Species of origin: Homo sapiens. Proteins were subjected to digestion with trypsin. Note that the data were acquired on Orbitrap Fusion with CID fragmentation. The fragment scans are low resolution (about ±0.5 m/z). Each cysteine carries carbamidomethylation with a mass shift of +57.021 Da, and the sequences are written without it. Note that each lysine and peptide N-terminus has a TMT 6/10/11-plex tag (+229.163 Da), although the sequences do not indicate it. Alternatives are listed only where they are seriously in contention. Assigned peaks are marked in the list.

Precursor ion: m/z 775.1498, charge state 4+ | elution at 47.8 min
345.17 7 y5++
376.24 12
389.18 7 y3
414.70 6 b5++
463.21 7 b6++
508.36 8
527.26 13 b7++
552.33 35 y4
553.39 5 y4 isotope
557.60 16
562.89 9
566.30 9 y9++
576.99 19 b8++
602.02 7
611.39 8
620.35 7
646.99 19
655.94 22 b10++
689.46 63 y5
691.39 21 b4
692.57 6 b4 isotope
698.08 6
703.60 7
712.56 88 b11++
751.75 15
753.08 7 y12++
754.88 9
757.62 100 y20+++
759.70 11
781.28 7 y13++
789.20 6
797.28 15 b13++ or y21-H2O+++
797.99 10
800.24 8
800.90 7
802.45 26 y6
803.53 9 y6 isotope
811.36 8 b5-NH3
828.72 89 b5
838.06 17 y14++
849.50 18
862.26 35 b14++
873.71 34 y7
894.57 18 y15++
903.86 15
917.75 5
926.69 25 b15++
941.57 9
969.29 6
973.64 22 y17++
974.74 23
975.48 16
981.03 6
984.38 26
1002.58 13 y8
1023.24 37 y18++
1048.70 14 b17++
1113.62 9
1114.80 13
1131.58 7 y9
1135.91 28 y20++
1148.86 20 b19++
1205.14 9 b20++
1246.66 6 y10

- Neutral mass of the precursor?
  From (m/z − 1.00728) × 4 we get 3096.570 Da.

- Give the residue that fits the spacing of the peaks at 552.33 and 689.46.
  The difference is 137.13, which corresponds to histidine (H), residue mass 137.06.

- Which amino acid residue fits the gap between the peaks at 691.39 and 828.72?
  Between the peaks lies a gap of 137.33, matching histidine (H), for which the residue mass is 137.06.

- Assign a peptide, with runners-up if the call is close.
  TFVNHPQVSALLGEEDEEALHYLTR - 0.99

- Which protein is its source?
  Protein SET (SET, Q01105), residues 98 to 122.